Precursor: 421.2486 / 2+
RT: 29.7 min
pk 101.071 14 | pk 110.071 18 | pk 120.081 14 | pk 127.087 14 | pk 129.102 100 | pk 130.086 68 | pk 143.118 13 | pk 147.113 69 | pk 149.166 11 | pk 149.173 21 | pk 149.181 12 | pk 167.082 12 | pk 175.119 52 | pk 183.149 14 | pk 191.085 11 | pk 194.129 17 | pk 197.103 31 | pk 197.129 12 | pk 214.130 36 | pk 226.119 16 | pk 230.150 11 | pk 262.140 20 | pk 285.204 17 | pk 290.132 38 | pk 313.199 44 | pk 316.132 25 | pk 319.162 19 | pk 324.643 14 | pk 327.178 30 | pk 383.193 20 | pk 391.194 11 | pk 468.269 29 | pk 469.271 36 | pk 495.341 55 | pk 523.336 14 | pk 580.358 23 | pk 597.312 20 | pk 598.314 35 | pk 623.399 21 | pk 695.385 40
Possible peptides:
#1 GRVPIGDK: 0.99
Modifications: none | Mass error: +1.1 ppm | Intensity explained: 52% | Backbone bonds with an ion: 5 of 7 | Protein: HD domain-containing protein (HMPREF0397_1140, D5RD55) | Taxon: Fusobacterium nucleatum | Measured neutral mass: 840.483 Da
Annotation: y1 147.11 | y2 262.14 | y3 319.16 | b2 214.13 | b3 313.20 | b5 523.34 | b6 580.36 | b7 695.39 | y1-H2O 129.10 | y1-NH3 130.09 | b2-NH3 197.10 | a3 285.20 | a5 495.34 | int. PIGD 383.19

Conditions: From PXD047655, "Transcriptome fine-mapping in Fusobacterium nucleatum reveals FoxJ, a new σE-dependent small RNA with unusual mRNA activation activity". This one is from Fusobacterium nucleatum subsp. nucleatum ATCC 23726. Sample conditions: strain: ATCC 23726; material: cells; genome: NZ_CP028109.1. Cleavage enzyme: trypsin. Tandem mass spectra were obtained on Orbitrap Fusion by means of HCD fragmentation.